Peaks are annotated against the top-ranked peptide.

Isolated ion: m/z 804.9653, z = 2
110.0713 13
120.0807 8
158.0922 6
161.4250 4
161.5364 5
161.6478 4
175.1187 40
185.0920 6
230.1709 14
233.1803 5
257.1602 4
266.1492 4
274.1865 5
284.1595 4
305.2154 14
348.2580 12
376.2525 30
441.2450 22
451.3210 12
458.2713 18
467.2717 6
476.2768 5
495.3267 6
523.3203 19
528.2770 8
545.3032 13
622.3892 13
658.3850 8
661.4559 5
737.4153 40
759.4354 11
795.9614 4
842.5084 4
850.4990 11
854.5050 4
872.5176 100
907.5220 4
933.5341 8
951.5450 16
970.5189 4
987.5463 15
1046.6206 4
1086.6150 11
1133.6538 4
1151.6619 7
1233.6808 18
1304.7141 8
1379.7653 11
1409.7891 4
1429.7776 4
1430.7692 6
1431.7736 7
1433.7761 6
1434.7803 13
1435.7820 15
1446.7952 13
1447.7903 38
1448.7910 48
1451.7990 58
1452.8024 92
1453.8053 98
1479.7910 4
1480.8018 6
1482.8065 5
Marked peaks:
mz,ion
120.0807,imm F
158.0922,y1-NH3
175.1187,y1
185.0920,int SP
257.1602,y2-NH3
266.1492,int PSV-H2O
274.1865,y2
284.1595,int PSV
305.2154,whole tag
348.2580,a1
376.2525,b1
441.2450,y4-NH3
458.2713,y4
495.3267,a2
523.3203,b2
528.2770,y5-NH3
545.3032,y5
622.3892,b3
658.3850,y6
737.4153,b4
759.4354,y7
795.9614,precursor-H2O++
850.4990,b5
854.5050,y8-H2O
872.5176,y8
933.5341,b6-H2O
951.5450,b6
970.5189,y9-NH3
987.5463,y9
1046.6206,b7-H2O
1086.6150,y10
1133.6538,b8-H2O
1151.6619,b8
1233.6808,y11
Best candidate: [TMTpro]-AFVDLTLSPSVR
ID confidence: 99%
Precursor error: -2.9 ppm; Intensity explained: 49%; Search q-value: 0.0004; Taxon: Homo sapiens; Stretches of unproven order: P9-S10

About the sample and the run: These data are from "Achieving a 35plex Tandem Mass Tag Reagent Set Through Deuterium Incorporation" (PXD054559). Taxon: Homo sapiens. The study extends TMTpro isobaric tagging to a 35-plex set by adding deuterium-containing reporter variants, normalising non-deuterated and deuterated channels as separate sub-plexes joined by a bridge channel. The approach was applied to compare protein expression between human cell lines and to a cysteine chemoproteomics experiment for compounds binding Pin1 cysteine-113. Conditions of this sample: material: cells. The proteins underwent trypsin digestion. The data were collected using HCD fragmentation.